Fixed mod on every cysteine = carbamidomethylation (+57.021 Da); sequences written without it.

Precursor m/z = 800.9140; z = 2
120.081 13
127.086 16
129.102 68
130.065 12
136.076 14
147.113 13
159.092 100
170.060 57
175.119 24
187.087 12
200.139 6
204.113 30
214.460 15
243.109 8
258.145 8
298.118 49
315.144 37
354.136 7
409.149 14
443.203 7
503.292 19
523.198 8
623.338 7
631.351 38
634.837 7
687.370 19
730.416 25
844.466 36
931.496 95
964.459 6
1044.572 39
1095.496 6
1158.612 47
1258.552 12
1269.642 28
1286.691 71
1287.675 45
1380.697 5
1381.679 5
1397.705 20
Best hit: WQQNLSNVQTNLR [0.99]
Modified residues: none
Formula: C68H109N23O22
Mass error: +1.1 ppm
Intensity explained: 62%
Source protein: Eukaryotic translation initiation factor 3 subunit M (DPMN_000778, A0A9D4MK79)
Residues: 359-371
Neutral mass: 1599.813 Da
Interpreted peaks:
120.081 13 ?
127.086 16 ?
129.102 68 ?
130.065 12 ?
136.076 14 ?
147.113 13 ?
159.092 100 Imm-W
170.060 57 ?
175.119 24 y1
187.087 12 ?
200.139 6 ?
204.113 30 ?
214.460 15 ?
243.109 8 internal QN
258.145 8 ?
298.118 49 b2-NH3
315.144 37 b2
354.136 7 ?
409.149 14 ?
443.203 7 b3
503.292 19 y4
523.198 8 ?
623.338 7 ?
631.351 38 y5
634.837 7 y11-H2O^2
687.370 19 ?
730.416 25 y6
844.466 36 y7
931.496 95 y8
964.459 6 ?
1044.572 39 y9
1095.496 6 ?
1158.612 47 y10
1258.552 12 ?
1269.642 28 y11-NH3
1286.691 71 y11
1287.675 45 ?
1380.697 5 ?
1381.679 5 ?
1397.705 20 y12-NH3

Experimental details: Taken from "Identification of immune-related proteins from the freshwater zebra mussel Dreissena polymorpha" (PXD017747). The sample under study is from Dreissena polymorpha. Enzyme used for proteolysis: trypsin. The spectra were recorded on Q Exactive HF.